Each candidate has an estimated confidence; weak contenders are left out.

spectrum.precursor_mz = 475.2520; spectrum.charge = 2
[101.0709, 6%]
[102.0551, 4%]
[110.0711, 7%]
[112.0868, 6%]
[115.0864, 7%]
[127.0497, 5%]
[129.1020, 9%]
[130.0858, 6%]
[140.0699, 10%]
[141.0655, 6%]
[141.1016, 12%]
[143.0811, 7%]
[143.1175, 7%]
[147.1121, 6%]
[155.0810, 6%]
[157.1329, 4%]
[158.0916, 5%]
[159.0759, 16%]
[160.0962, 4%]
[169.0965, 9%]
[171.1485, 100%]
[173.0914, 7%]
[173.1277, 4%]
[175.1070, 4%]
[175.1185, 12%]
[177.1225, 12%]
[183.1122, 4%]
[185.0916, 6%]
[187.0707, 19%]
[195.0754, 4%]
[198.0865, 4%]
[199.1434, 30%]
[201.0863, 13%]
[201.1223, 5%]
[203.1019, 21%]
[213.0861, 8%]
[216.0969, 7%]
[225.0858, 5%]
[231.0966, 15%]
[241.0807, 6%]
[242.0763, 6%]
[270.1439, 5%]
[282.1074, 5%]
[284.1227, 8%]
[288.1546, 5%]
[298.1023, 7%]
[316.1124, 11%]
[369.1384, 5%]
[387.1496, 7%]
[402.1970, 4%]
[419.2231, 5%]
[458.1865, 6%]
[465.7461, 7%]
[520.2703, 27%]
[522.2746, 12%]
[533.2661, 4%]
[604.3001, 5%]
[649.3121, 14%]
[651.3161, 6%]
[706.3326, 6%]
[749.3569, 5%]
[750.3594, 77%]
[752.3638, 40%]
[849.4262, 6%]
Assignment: KAESQTSAK 0.45; alternatively VMKGEAASR at M+1 0.10; alternatively something else 0.45
Explained peaks for the first candidate: 147.11 y(1) +K, 750.36 y(7), 402.20 b(8)²⁺, 129.10 y(1)-H2O, 130.09 y(1)-NH3, 201.12 y(2)-NH3, 288.15 y(3)-NH3, 604.30 y(6)-NH3, 183.11 b(2)-NH3, 101.07 imm(Q), 102.06 imm(E)

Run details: Digestion enzyme: trypsin. The mass spectrometer used was Q Exactive, with HCD as the fragmentation method.